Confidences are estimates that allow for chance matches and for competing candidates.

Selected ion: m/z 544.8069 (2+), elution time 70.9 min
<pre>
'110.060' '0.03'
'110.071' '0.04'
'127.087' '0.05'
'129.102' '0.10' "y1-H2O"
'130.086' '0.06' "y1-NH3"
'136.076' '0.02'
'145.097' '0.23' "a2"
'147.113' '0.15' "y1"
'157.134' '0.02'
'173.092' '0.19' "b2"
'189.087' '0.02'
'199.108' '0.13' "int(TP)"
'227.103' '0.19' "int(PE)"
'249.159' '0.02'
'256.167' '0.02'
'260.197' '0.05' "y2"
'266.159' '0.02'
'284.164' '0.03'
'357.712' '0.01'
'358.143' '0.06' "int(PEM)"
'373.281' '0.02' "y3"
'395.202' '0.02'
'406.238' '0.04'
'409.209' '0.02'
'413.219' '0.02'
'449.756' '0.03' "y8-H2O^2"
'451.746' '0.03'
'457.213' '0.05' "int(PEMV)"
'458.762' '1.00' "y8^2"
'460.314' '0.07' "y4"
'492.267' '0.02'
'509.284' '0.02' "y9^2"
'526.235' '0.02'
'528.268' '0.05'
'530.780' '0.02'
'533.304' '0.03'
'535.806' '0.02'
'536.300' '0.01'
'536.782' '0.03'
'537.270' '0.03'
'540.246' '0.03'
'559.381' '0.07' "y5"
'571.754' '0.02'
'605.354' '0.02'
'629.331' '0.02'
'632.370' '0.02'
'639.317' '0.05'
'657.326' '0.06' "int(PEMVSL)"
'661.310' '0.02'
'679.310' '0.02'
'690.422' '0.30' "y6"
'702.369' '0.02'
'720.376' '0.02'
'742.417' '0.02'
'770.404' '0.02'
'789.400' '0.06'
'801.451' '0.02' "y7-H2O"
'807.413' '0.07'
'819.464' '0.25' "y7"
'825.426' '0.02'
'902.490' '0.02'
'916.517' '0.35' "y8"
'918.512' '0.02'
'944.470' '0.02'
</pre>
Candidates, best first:
1. ATPEMVSLLK (99%)
Elemental formula: C48H85N11O15S | Share of listed intensity explained: 75% | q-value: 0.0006 | Source protein: Glutaryl-CoA dehydrogenase, mitochondrial (Gcdh, A6IY64) | Residues: 371-380 | Order not shown by the fragments: none

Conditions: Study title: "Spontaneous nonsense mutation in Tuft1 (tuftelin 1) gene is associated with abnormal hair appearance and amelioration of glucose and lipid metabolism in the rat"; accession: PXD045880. Species of origin: Rattus norvegicus. Conditions of this sample: strain: BXH6 recombinant inbred; material: liver; genotype: wild type. The sample was digested using trypsin. Acquisition: HCD on Orbitrap Exploris 480.